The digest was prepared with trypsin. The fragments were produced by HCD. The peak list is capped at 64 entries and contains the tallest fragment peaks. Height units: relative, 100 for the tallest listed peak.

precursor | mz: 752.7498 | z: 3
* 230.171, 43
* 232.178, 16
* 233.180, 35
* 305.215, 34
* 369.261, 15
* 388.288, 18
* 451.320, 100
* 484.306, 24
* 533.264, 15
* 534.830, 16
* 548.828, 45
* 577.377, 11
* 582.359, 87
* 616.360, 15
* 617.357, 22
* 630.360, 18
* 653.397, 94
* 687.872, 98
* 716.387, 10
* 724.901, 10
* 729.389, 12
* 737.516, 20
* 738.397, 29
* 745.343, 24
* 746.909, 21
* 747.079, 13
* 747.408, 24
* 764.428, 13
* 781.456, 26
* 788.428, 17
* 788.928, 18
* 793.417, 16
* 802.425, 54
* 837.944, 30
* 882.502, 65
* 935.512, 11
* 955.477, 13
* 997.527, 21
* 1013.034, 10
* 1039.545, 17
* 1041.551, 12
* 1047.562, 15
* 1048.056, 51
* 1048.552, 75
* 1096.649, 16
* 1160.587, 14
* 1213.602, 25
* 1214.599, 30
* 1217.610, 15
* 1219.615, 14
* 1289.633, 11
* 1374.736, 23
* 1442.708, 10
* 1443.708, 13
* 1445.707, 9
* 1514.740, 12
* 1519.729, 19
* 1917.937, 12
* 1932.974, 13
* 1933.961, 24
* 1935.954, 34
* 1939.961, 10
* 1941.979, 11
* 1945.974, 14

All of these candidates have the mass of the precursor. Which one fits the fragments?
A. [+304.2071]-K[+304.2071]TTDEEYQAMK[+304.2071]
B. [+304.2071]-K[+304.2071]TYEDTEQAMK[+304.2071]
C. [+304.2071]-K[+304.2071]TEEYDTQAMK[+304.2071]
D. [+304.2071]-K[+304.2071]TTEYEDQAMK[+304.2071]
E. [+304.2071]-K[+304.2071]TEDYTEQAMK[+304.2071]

[+304.2071]-K[+304.2071]TEEYDTQAMK[+304.2071], labeled C.

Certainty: high
Identified fragments:
ion	m/z
cleaved tag	305.215
b1^2+	369.261
y1	451.320
b3^2+	484.306
b4^2+	548.828
y2	582.359
b5^2+	630.360
y3	653.397
b6^2+	687.872
b7-H2O^2+	729.389
b1	737.516
b7^2+	738.397
precursor-NH3^3+	747.079
precursor-NH3^3+ isotope	747.408
y4-NH3	764.428
y4	781.456
b8-H2O^2+	793.417
b8^2+	802.425
b9^2+	837.944
y5	882.502
y6	997.527
b4	1096.649
y7	1160.587
y8	1289.633
b6	1374.736
y10	1519.729